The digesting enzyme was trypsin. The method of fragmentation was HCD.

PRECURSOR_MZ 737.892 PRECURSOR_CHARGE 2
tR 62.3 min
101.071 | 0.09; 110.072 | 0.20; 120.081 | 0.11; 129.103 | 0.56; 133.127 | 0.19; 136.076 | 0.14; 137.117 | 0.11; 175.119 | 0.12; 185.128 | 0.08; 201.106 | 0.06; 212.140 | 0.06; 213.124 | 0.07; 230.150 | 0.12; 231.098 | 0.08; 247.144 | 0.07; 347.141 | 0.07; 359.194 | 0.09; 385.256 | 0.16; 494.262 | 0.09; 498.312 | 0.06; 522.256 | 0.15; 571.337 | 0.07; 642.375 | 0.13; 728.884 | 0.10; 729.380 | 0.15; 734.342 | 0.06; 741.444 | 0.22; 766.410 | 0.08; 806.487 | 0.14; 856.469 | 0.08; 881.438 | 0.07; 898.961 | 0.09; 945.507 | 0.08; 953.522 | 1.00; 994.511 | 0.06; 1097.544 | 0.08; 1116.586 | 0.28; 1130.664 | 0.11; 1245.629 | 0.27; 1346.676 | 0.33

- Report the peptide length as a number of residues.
  Residue count: 12.

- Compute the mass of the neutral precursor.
  Multiplying (m/z − 1.00728) by 2 gives a neutral mass of 1473.769 Da.

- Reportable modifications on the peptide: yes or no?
  No, none.

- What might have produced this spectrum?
  KTEYPDVAWPLR
Estimated confidence: 0.99

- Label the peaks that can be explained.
    175.12 y1 +R
  385.26 y3 +PL
  571.34 y4 +W
  642.38 y5 +A
  741.44 y6 +V
  856.47 y7 +D
  953.52 y8 +P
  1116.59 y9 +Y
  1245.63 y10 +E
  1346.68 y11 +T
  230.15 b2 +KT
  359.19 b3 +E
  522.26 b4 +Y
  734.34 b6 +PD
  212.14 b2-H2O
  213.12 b2-NH3
  494.26 a4
  728.88 precursor-H2O^2
  729.38 precursor-NH3^2
  231.10 int(TE)
  136.08 imm(Y)

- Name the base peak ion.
  At m/z 953.522: y8, corresponding to the last 8 residues (PDVAWPLR), charge 1+.

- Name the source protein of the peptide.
  Receptor-interacting serine/threonine-protein kinase 2 (RIPK2, O43353), residues 110 to 121.